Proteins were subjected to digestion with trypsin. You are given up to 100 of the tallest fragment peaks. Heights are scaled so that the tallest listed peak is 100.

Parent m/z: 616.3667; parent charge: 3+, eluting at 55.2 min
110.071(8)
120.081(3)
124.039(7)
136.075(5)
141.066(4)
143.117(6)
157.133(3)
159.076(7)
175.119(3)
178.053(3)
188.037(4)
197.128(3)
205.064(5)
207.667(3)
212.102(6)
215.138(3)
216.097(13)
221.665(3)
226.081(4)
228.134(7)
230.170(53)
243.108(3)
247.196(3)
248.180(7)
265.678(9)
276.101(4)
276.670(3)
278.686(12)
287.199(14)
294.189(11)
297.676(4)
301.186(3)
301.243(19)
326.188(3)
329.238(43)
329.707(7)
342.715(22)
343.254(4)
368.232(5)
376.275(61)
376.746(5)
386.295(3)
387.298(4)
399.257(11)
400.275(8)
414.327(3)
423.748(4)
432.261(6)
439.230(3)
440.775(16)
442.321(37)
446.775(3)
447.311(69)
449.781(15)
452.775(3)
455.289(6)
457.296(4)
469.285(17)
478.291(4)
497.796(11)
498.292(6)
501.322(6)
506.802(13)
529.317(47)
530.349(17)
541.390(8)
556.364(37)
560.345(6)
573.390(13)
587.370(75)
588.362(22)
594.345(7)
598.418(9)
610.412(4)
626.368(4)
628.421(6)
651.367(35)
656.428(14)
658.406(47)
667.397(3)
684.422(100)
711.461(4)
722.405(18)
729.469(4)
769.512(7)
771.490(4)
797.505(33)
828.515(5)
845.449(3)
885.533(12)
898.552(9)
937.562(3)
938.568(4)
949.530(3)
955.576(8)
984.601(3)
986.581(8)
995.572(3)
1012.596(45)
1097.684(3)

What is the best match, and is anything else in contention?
{"[TMT6plex]-VINQLTGGLAGM[Oxidation]AK[TMT6plex]": "99%"}

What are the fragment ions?
  141.07 int. TG-H2O
  159.08 int. TG
  197.13 int. LT-H2O
  205.06 int. GM[Oxidation]
  215.14 int. LT
  216.10 int. TGG
  228.13 int. IN
  230.17 intact tag
  243.11 int. NQ
  265.68 y3-CH4SO²⁺
  276.10 int. AGM[Oxidation]
  294.19 y4-CH4SO²⁺
  297.68 y3²⁺
  301.24 a1
  326.19 y4²⁺
  329.24 b1
  376.28 y1
  414.33 a2
  442.32 b2
  447.31 y2
  530.35 y3-CH4SO
  556.36 b3
  587.37 y4-CH4SO
  594.35 y3
  651.37 y4
  656.43 a4
  658.41 y5-CH4SO
  667.40 b4-NH3
  684.42 b4
  722.41 y5
  769.51 a5
  771.49 y6-CH4SO
  797.51 b5
  828.52 y7-CH4SO
  885.53 y8-CH4SO
  898.55 b6
  937.56 b7-H2O
  949.53 y8
  955.58 b7
  984.60 a8
  986.58 y9-CH4SO
  995.57 b8-NH3
  1012.60 b8

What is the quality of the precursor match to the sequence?
m/z calculated: 616.3657. Resulting error: +1.7 ppm.

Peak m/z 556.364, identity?
Ion b3 is the peak at m/z 556.364: the first 3 residues (VIN), charge 1+.